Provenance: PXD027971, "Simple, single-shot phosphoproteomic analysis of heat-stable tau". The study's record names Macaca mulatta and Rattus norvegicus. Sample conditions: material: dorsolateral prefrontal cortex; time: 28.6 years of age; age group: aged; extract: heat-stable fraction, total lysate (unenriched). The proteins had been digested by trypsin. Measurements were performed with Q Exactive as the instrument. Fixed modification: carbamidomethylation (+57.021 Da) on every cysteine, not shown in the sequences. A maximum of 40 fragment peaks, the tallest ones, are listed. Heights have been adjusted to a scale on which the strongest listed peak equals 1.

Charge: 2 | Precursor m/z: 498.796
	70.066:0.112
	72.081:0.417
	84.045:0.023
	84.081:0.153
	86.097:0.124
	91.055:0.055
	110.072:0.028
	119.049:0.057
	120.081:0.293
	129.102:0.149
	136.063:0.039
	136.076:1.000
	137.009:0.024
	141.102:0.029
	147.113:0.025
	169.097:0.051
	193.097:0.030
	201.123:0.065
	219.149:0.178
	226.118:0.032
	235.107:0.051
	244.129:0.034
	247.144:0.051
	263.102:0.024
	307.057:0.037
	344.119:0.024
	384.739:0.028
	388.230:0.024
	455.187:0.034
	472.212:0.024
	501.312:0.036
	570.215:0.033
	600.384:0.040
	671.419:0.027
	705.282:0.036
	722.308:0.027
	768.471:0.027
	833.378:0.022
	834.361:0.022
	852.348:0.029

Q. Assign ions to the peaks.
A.
| m/z | ion |
|---|---|
| 388.230 | y4 |
| 501.312 | y5 +L |
| 600.384 | y6 +V |
| 671.419 | y7 +A |
| 768.471 | y8 +P |
| 384.739 | y8^2+ |
| 201.123 | a2 |
| 70.066 | imm P |
| 72.081 | imm V |
| 86.097 | imm L/I |

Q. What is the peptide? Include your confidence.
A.
1. DIPAVLAAAR [99%]

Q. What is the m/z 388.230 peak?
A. m/z 388.230 is labelled y4, which refers to the last 4 residues (AAAR), charge 1+.

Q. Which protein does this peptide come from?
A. Protein YIPF3 (YIPF3, H9YVQ9, Macaca mulatta), residues 321 to 330.

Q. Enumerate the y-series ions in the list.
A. y4, y5, y6, y7 and y8.

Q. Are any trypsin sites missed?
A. Count: 0.